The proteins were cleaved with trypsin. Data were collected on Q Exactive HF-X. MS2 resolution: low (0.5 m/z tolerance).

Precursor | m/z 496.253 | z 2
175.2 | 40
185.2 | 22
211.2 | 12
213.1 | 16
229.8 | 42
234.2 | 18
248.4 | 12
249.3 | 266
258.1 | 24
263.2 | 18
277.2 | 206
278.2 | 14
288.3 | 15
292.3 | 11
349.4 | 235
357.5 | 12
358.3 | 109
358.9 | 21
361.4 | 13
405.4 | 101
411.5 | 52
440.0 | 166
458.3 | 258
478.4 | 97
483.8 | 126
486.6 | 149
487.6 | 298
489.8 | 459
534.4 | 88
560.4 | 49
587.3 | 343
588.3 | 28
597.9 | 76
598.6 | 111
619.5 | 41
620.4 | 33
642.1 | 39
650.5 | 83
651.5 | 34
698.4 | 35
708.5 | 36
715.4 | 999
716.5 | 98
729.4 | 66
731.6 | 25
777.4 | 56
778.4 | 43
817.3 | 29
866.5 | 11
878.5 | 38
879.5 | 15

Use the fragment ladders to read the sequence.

Precursor m/z = 496.253, charge = 2+, neutral mass = 990.491 Da.

y-ion series, C-terminus onward, starting at 19.018 (water plus a proton):
y1 175.2: +156.2 = R
y3 458.3: +283.1 = a gap (could be P + W, in either order)
y4 587.3: +129.0 = E
y5 715.4: +128.1 = K/Q
y6 878.5: +163.1 = Y
The last y ion falls 113.0 short of MH+, which corresponds to L/I

In the b series, reading runs from the N-terminus and begins at a proton (1.007):
b2 277.2: +276.2 = a gap (could be E + F, or E + M(+15.99), or L/I + Y, in either order)
b3 405.4: +128.2 = K/Q
b4 534.4: +129.0 = E
b6 817.3: +282.9 = a gap (could be P + W, in either order)
Interval from the last b ion to the full peptide (MH+ less H2O): 156.2 = R

So far the sequence reads LY(K/Q)E<282.9>R, with masses in place of the unread parts. Mass does not tell L from I, so L stands for either.

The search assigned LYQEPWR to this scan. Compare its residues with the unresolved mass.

PW accounts for the 282.9 gap (calc. 283.132).
The peptide's calculated mass is 990.492 Da.

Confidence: secure, 99%
Matched peaks: y1 175.2 | a2 249.3 | b2 277.2 | y5-H2O++ 349.4 | y5++ 358.3 | b3 405.4 | y6++ 440.0 | y3 458.3 | parent-H2O++ 487.6 | b4 534.4 | y4 587.3 | y4 iso1 588.3 | y5-NH3 698.4 | y5 715.4 | y5 iso1 716.5 | b6 817.3 | y6 878.5 | y6 iso1 879.5